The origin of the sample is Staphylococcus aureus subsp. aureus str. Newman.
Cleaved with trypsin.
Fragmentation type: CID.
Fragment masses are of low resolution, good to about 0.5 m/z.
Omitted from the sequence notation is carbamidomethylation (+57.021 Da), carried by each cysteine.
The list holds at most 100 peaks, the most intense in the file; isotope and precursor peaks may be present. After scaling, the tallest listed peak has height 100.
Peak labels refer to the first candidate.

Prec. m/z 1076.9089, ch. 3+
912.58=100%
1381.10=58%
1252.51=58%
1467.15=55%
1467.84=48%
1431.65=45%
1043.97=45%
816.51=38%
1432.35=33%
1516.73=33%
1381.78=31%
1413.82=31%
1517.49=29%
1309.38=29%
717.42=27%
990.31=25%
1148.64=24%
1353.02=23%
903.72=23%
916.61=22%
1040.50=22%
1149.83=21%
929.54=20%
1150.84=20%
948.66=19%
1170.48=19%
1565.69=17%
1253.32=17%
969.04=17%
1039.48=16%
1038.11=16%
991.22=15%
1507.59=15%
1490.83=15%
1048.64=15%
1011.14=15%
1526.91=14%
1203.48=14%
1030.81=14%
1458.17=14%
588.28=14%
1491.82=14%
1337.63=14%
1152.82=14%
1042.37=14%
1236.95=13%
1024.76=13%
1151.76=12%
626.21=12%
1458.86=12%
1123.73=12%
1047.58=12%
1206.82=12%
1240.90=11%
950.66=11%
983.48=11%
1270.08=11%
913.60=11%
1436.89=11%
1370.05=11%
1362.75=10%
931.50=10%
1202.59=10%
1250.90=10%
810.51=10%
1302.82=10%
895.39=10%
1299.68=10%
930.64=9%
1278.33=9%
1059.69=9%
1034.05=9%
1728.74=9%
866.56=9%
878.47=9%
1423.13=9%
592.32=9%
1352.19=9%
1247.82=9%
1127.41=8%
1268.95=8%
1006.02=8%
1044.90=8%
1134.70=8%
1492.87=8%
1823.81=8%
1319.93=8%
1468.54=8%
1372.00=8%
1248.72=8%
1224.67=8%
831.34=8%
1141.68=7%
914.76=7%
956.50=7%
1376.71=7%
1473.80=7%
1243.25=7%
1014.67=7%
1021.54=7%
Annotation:
| m/z | ion |
|---|---|
| 592.32 | y5 |
| 1047.58 | y9 |
| 1148.64 | y10 +T |
| 1247.82 | y11 +V |
| 1362.75 | y12 +D |
| 810.51 | y14^2 +KQ(+0.98) |
| 1030.81 | y18^2 |
| 1202.59 | y21^2 +ELT |
| 1252.51 | y22^2 +T |
| 1309.38 | y23^2 +L |
| 1353.02 | y24^2 +S |
| 1381.10 | y25^2 +G |
| 1431.65 | y26^2 +T |
| 1467.15 | y27^2 +A |
| 1516.73 | y28^2 +V |
| 1565.69 | y29^2 +P |
| 1043.97 | y29^3 |
| 1376.71 | b26^2 |
| 1473.80 | y13-H2O |
| 1021.54 | y18-H2O^2 |
| 931.50 | y16^2 or y8-NH3 |
| 1149.83 | y10 M+1 |
| 1248.72 | y11 M+1 |
Best candidate: VPVATGSLTELTVVLEKQ(+0.98)DVTVEQVNEAMK - tentative, 45% or VPVATGSLTELTVVLEKQDVTVEQVNEAMK as its M+1 isotope - speculative, 30% or VPVATGSLTELTVVLEKQDVTVEQ(+0.98)VNEAMK - speculative, 10%